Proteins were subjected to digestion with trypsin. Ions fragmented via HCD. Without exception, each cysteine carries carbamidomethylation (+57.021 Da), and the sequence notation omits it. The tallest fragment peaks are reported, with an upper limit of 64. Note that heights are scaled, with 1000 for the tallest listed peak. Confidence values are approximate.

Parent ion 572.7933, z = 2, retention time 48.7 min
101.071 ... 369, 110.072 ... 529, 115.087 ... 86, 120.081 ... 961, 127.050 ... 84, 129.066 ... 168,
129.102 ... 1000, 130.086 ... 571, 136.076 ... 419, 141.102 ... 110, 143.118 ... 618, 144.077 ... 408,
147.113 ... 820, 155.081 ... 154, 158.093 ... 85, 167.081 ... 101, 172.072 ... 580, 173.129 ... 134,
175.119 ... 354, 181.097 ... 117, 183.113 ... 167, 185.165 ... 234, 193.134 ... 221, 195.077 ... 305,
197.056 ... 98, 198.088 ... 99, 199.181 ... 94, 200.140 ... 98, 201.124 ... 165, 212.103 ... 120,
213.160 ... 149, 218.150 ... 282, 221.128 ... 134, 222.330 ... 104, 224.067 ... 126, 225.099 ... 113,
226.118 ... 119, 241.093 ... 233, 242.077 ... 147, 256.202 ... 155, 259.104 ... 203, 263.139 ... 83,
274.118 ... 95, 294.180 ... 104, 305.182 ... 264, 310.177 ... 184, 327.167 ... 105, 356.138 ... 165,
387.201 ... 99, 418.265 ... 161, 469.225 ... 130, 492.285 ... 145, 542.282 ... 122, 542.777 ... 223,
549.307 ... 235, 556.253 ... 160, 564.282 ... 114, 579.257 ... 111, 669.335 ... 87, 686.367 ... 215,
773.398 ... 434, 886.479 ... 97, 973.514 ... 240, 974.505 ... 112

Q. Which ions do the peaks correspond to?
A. y(1)+ +K at 147.113 | y(2)+ +A at 218.150 | y(3)+ +S at 305.182 | y(4)+ +L at 418.265 | y(5)+ +M at 549.307 | y(6)+ +H at 686.367 | y(7)+ +S at 773.398 | y(7)++ at 387.201 | y(8)+ +L at 886.479 | y(9)+ +S at 973.514 | b(1)+ +[Carbamyl]-Q at 172.072 | b(2)+ +S at 259.104 | y(1)-H2O+ at 129.102 | y(1)-NH3+ at 130.086 | y(2)-H2O+ at 200.140 | y(2)-NH3+ at 201.124 | y(6)-NH3+ at 669.335 | b(2)-H2O+ at 241.093 | b(2)-NH3+ at 242.077 | b(5)-NH3+ at 579.257 | a(1)+ at 144.077 | p-NH3++ at 564.282 | internal SH at 225.099 | internal SHM at 356.138 | internal LSHM at 469.225 | immonium Q at 101.071 | immonium H at 110.072

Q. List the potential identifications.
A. [Carbamyl]-QSLSHMLSAK (0.99)

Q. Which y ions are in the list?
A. y1, y2, y3, y4, y5, y6, y7, y8 and y9.

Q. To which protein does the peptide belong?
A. Coatomer subunit beta (COPB1, P53618), residues 637 to 646.

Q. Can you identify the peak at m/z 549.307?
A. The peak at m/z 549.307 is y(5)+: the last 5 residues (MLSAK), charge 1+.